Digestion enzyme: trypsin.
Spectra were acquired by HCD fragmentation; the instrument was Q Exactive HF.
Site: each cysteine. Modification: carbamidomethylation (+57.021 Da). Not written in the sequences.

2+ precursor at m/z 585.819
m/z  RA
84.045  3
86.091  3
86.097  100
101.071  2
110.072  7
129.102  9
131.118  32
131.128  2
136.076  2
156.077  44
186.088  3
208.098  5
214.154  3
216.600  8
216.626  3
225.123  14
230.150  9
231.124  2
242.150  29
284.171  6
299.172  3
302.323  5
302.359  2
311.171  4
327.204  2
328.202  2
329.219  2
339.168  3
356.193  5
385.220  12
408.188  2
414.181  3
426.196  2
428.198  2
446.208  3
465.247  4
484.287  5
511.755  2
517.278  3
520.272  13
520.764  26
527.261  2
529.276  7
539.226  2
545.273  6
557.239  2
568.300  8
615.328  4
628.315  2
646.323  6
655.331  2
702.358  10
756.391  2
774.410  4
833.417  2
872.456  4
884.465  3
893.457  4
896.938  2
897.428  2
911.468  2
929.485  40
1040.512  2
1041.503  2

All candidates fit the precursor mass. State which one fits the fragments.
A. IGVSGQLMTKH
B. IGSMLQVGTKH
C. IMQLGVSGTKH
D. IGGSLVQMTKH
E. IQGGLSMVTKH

E fits best.

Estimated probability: 0.99
Explained peaks:
- 84.045: Imm-Q-NH3
- 86.097: Imm-L/I
- 101.071: Imm-Q
- 110.072: Imm-H
- 156.077: y1
- 186.088: int(QG)
- 214.154: a2
- 225.123: b2-NH3
- 230.150: int(TK)
- 242.150: b2
- 284.171: y2
- 299.172: b3
- 329.219: int(VTK)
- 339.168: b4-NH3
- 356.193: b4
- 385.220: y3
- 465.247: y9++
- 484.287: y4
- 520.272: y10-H2O++
- 520.764: y10-NH3++
- 529.276: y10++
- 615.328: y5
- 702.358: y6
- 911.468: y9-H2O
- 929.485: y9
- 1040.512: y10-NH3